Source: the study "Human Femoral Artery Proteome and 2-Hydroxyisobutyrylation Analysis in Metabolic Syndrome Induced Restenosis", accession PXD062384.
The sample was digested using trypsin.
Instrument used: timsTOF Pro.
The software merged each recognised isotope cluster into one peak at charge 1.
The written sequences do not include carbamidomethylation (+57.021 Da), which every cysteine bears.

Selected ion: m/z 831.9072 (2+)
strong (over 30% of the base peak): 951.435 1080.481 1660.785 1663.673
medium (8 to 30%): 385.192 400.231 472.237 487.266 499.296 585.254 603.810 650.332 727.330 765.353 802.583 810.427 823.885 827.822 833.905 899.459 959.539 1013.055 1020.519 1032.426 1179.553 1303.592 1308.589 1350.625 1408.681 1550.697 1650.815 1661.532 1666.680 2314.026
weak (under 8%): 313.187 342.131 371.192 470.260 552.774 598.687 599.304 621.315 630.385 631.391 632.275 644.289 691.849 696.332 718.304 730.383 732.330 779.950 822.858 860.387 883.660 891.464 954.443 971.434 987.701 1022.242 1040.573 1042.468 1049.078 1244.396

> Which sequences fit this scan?
IAAVEVEWDYSPQR (near certain, 99%)

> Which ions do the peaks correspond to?
- y8, 1080.481
- y7, 951.435
- y5, 650.332
- y9, 1179.553
- y6, 765.353
- y10, 1308.589
- y3, 400.231
- y4, 487.266
- internal AAVE, 371.192